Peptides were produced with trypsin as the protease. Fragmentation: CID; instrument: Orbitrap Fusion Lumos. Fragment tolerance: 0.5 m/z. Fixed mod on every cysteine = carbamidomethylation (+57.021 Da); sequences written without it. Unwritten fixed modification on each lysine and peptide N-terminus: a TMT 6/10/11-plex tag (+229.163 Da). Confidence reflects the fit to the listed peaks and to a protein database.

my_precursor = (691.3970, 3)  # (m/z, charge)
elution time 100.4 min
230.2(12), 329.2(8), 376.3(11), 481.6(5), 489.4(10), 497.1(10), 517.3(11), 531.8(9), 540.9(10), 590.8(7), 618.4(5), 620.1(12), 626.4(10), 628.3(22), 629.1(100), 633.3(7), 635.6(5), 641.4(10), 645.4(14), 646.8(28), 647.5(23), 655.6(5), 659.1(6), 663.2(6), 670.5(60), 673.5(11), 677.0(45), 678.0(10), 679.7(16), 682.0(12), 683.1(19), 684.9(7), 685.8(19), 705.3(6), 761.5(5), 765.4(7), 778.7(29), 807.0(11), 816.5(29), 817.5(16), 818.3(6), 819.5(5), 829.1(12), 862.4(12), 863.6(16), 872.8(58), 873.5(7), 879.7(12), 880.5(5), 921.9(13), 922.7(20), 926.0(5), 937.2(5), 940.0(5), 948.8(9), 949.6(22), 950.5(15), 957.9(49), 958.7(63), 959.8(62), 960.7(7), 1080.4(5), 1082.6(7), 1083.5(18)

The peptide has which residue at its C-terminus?
R = arginine.

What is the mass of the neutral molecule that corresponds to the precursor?
The neutral mass is 2071.169 Da, from (m/z − 1.00728) × 3.

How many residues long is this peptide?
Its length is 14 residues.

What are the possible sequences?
VSTPSDYTLSFLKR
P(correct): 0.99

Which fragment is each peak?
ion	m/z
y3+	645.4
y5+	879.7
y6++	497.1
y8++	629.1
y11++	778.7
y12++	829.1
y13++	872.8
b1+	329.2
b3+	517.3
b6+	816.5
b8+	1080.4
b8++	540.9
b13++	949.6
y8-H2O++	620.1
b8-H2O++	531.8
a3+	489.4
a5+	673.5
precursor-H2O+++	685.8
b6+ 13C	817.5
y5+ 13C	880.5

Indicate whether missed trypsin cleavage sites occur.
Missed cleavages: 1; C-terminal to K13.

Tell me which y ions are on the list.
y3, y5, y6, y8, y11, y12 and y13.

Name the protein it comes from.
Menin (MEN1, O00255), residues 592 to 605.